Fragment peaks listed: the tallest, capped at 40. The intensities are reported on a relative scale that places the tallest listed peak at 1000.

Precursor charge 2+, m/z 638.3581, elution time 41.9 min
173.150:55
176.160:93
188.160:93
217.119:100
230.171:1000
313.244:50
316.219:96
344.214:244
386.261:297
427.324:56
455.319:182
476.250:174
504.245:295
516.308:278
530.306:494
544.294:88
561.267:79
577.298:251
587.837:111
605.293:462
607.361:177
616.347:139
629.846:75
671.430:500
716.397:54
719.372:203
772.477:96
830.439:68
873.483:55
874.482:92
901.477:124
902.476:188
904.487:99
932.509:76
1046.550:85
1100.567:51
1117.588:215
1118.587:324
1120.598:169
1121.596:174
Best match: [+229.1629]-NC[+57.0215]TPK[+229.1629]PT
Confidence in the match: fairly high, 90%
Could also be: none close
Chemical formula: C49[13C]8H96N12[15N]2O16S
Monoisotopic mass: 1274.7059 Da
Share of listed intensity explained: 52%
Bonds covered: 4 of 6
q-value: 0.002
Organism: Saccharomyces cerevisiae
Cleavage: one end was not made by the enzyme
Order not shown by the fragments: P4-K5, P6-T7
Peak labels: [(217.119, "y(2)"), (230.171, "cleaved tag"), (316.219, "a(1)"), (344.214, "b(1)"), (476.250, "a(2)"), (504.245, "b(2)"), (530.306, "b(5)^2+"), (577.298, "a(3)"), (605.293, "b(3)"), (629.846, "parent-17^2+"), (671.430, "y(4)"), (716.397, "internal C[+57.0215]TPK[+229.1629]"), (772.477, "y(5)"), (932.509, "y(6)")]

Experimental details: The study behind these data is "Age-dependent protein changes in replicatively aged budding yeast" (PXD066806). Sample: Saccharomyces cerevisiae. Recorded for this sample: strain: BY4743 (diploid); material: isolated nuclei. Cleavage enzyme: trypsin. The instrument was Q Exactive.